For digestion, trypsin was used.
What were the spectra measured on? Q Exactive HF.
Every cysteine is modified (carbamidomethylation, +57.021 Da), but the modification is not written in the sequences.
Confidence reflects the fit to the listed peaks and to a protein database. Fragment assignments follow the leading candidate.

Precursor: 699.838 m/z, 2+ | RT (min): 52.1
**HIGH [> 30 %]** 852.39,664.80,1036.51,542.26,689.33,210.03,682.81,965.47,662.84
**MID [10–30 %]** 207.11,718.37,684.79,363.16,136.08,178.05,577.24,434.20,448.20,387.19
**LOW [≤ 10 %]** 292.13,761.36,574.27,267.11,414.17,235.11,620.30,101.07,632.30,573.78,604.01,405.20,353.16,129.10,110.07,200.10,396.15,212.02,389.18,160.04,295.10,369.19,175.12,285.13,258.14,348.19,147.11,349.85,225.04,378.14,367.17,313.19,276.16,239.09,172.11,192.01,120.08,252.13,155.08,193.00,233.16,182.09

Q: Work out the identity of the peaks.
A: 147.11 is y1; 276.16 is y2; 405.20 is y3; 542.26 is y4; 689.33 is y5; 852.39 is y6; 965.47 is y7; 1036.51 is y8; 235.11 is b2; 363.16 is b3; 434.20 is b4; 129.10 is y1-H2O; 258.14 is y2-H2O; 387.19 is y3-H2O; 573.78 is y9-H2O++; 574.27 is y9-NH3++; 207.11 is a2; 172.11 is QA-CO internal; 200.10 is QA internal; 267.11 is HE internal; 285.13 is FH internal; 292.13 is YQ internal; 313.19 is QAI internal; 348.19 is AIY internal; 378.14 is HEE-H2O internal; 396.15 is HEE internal; 414.17 is FHE internal; 448.20 is YFH internal; 577.24 is YFHE internal; 101.07 is immonium Q; 110.07 is immonium H; 120.08 is immonium F; 136.08 is immonium Y

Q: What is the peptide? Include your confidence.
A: AYQAIYFHEEK
Match confidence: 99%

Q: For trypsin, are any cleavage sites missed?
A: None present.

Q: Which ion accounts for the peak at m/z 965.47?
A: The peak at m/z 965.47 belongs to y7, i.e. the last 7 residues (IYFHEEK), charge 1+.

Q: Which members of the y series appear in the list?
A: y1, y2, y3, y4, y5, y6, y7 and y8.

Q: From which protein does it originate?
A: Phospholipid/glycerol acyltransferase domain-containing protein (CHLRE_05g248150v5, A0A2K3DS05), residues 161 to 171.